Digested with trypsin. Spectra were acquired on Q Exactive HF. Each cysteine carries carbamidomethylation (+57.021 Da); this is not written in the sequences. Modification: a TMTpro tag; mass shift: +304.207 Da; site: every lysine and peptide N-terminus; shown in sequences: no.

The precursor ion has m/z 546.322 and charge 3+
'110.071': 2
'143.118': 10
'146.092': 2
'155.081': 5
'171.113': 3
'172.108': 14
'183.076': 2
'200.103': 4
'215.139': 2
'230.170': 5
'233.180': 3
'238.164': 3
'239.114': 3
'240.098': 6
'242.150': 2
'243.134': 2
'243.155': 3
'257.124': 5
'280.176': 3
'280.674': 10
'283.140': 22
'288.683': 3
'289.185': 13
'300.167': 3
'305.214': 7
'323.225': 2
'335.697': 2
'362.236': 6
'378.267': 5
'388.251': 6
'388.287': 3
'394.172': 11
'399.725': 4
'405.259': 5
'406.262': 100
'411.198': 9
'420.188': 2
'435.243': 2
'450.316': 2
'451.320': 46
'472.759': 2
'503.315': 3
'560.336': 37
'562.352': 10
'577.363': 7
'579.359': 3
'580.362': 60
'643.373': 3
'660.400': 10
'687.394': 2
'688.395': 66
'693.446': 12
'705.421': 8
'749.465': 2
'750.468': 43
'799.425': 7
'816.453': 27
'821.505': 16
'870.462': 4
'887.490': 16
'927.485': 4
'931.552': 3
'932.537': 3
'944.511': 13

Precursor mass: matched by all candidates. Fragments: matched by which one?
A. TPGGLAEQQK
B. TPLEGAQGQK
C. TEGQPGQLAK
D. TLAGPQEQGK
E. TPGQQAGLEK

Option E.

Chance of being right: 0.99
Peak assignments: 143.118 [int(GL-CO)] | 155.081 [int(PG)] | 171.113 [int(GL)] | 172.108 [int(QA-CO)] | 200.103 [int(QA)] | 215.139 [int(LE-CO)] | 242.150 [int(AGL)] | 243.134 [int(LE)] | 257.124 [int(QQ)] | 283.140 [int(PGQ)] | 305.214 [intact tag] | 378.267 [a1] | 406.262 [b1] | 411.198 [int(PGQQ)] | 451.320 [y1] | 503.315 [b2] | 560.336 [b3] | 562.352 [y2-H2O] | 580.362 [y2] | 660.400 [a4] | 688.395 [b4] | 693.446 [y3] | 750.468 [y4] | 799.425 [b5-NH3] | 816.453 [b5] | 821.505 [y5] | 870.462 [b6-NH3] | 887.490 [b6] | 927.485 [b7-NH3] | 931.552 [y6-H2O] | 932.537 [y6-NH3] | 944.511 [b7]